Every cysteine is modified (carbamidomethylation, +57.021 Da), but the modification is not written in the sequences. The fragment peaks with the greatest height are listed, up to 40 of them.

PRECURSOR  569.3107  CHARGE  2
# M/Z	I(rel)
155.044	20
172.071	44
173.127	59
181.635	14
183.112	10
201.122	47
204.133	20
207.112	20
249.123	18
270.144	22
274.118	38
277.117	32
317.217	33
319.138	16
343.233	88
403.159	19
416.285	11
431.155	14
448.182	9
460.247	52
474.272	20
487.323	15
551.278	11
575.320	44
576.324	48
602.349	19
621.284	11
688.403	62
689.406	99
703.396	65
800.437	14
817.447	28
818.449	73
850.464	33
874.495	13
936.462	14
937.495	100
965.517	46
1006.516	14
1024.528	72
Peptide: LSSFTDAVLGK (confident, 99%)
Modified residues: none
Molecular formula: C51H84N12O17
Matched intensity: 43%
Protein: MAP-homologous protein 1 (MHP1, P43638)
Location: 874-884
Annotation: 173.127 a2, 183.112 b2-H2O, 201.122 b2, 204.133 y2, 249.123 internal-FT, 270.144 b3-H2O, 317.217 y3, 416.285 y4, 460.247 y9-H2O²⁺, 487.323 y5, 602.349 y6, 703.396 y7, 850.464 y8, 937.495 y9, 1006.516 y10-H2O, 1024.528 y10
Probable co-eluting peptide: GNFEITMPVK, charge 2, m/z 568.29; its peaks: 172.071 b2, 319.138 b3, 343.233 y3, 448.182 b4, 474.272 y4, 575.320 y5, 688.403 y6, 817.447 y7

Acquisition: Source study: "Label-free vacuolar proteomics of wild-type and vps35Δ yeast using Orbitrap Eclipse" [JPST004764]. In terms of species, the sample is from Saccharomyces cerevisiae. Recorded for this sample: strain: BY4741; material: isolated vacuoles; genotype: vps35 deletion; time: stationary phase. The peptides result from digestion with trypsin. Instrument: Orbitrap Eclipse, HCD.